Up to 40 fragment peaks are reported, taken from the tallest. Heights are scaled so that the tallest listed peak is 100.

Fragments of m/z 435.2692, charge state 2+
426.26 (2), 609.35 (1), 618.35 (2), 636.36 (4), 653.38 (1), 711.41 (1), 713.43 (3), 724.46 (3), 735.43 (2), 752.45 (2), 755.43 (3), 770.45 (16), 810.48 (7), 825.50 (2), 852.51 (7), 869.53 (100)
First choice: RPRAATVV [0.90]
Backbone bonds with an ion: 3 of 7; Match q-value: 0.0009
Explained peaks:
426.26,p-18^2
636.36,b6-17
653.38,b6
713.43,y7
724.46,a7
735.43,b7-17
752.45,b7
869.53,p

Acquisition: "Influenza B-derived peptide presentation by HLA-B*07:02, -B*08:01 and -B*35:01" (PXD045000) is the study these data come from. The material is from Homo sapiens. Recorded for this sample: strain: C1R.B*07:02; material: B-lymphoblastoid cells; genotype: transfected with HLA-B*07:02; treatment: uninfected; extract: HLA class I peptides immunopurified with W6/32 antibody; fraction: pool 8. Data were acquired on peptides that had not been treated with a protease. Instrument = Q Exactive.